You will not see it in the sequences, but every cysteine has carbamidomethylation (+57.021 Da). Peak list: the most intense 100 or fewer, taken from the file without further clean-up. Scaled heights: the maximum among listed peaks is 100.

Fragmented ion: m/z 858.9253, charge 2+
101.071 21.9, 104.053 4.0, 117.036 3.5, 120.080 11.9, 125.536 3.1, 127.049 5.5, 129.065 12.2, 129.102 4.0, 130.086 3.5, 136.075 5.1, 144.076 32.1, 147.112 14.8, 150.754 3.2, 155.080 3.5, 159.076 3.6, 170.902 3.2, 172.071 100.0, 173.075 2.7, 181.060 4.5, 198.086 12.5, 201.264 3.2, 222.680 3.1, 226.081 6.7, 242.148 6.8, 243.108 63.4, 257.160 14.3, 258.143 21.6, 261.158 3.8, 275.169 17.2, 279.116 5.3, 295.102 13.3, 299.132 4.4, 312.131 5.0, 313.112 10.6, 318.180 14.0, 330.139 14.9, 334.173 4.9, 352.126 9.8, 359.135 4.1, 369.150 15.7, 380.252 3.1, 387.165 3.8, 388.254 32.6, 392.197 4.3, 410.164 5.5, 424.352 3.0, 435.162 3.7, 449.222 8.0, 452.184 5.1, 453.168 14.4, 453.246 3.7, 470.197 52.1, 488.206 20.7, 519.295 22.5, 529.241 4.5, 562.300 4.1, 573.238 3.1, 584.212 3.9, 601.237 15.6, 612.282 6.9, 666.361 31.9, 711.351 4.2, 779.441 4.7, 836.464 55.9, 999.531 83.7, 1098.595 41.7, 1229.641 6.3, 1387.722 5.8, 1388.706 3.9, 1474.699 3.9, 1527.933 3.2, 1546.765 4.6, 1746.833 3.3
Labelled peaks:
- 147.112: y1 +K
- 275.169: y2 +Q
- 388.254: y3 +L
- 519.295: y4 +M
- 666.361: y5 +F
- 779.441: y6 +L
- 836.464: y7 +G
- 999.531: y8 +Y
- 1098.595: y9 +V
- 1229.641: y10 +M
- 1387.722: y12 +GT
- 172.071: b1 +[Carbamyl]-Q
- 243.108: b2 +A
- 330.139: b3 +S
- 387.165: b4 +G
- 488.206: b5 +T
- 129.102: y1-H2O
- 130.086: y1-NH3
- 257.160: y2-H2O
- 258.143: y2-NH3
- 226.081: b2-NH3
- 312.131: b3-H2O
- 313.112: b3-NH3
- 369.150: b4-H2O
- 470.197: b5-H2O
- 601.237: b6-H2O
- 144.076: a1
- 159.076: int. AS
- 242.148: int. LQ
- 261.158: int. LF
- 279.116: int. FM
- 318.180: int. GLF
- 334.173: int. YGL
- 392.197: int. LFM
- 449.222: int. GLFM
- 101.071: immonium Q
- 104.053: immonium M
- 120.080: immonium F
- 136.075: immonium Y
- 173.075: b1 iso1
What it could be:
1. [Carbamyl]-QASGTMVYGLFMLQK, probability 90%
PTMs: carbamylation on the N-terminus
Monoisotopic mass: 1715.8375 Da
Precursor mass error: -0.8 ppm
Share of listed intensity explained: 82%
Bond coverage: 14 of 14
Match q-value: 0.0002
From protein: Myeloid cell nuclear differentiation antigen (MNDA, P41218)
Residues: 315-329
Neutral mass: 1715.836 Da

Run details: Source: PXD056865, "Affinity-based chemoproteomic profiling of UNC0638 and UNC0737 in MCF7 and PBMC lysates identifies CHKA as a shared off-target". The sample was sourced from Homo sapiens. The sample: strain: peripheral blood mononuclear cells; material: whole cell lysate; extract: affinity pull-down on immobilised UNC0965 (biotinylated UNC0638). Proteins were proteolysed with trypsin. Acquired on Q Exactive. The software merged each recognised isotope cluster into one peak at charge 1.